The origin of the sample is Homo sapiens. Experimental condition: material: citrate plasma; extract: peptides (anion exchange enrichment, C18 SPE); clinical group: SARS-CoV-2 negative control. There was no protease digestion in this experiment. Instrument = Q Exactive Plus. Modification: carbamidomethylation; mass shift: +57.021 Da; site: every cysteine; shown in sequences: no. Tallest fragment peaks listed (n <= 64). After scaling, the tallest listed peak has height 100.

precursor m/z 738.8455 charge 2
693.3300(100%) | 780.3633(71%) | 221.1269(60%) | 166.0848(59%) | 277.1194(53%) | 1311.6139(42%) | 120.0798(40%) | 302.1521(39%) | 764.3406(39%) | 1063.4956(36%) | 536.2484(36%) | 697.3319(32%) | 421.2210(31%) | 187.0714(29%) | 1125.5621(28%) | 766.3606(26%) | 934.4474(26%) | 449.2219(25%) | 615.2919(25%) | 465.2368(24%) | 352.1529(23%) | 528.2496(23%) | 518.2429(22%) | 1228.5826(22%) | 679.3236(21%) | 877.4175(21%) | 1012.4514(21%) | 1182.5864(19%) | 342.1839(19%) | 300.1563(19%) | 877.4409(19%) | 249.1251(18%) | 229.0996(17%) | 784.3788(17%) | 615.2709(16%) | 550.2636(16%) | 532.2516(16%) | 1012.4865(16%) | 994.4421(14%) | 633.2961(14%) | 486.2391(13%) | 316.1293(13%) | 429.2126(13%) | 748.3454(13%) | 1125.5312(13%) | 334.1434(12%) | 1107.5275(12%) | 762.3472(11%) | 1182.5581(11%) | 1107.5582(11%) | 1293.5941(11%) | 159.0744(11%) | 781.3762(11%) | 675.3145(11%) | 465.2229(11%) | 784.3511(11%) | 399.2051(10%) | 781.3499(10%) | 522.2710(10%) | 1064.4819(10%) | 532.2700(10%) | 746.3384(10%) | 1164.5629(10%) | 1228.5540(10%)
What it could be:
1. TFPGFFSPMLGEF, probability 99%
Mods: none
Explained intensity: 68%
Observed mass: 1475.676 Da
Peak labels: y6 = 693.33; y7 = 780.36; a2 = 221.13; y1 = 166.08; y2-H2O = 277.12; b12 = 1311.61; immonium F = 120.08; int FPG = 302.15; int PGFFS = 536.25; b6 = 697.33; int GE = 187.07; b7-H2O = 766.36; int FPGF = 449.22; y4 = 465.24; y3 = 352.15; int PMLGE = 528.25; y11 = 1228.58; b6-H2O = 679.32; b9 = 1012.45; int PML = 342.18; int LGE = 300.16; b2 = 249.13; int PM = 229.10; b7 = 784.38; b5 = 550.26; b5-H2O = 532.25; b9-H2O = 994.44; b10 = 1125.53; y3-H2O = 334.14; b10-H2O = 1107.53; y7-H2O = 762.35; b11 = 1182.56; b12-H2O = 1293.59; y6-H2O = 675.31; int PMLG = 399.21; a5 = 522.27; b11-H2O = 1164.56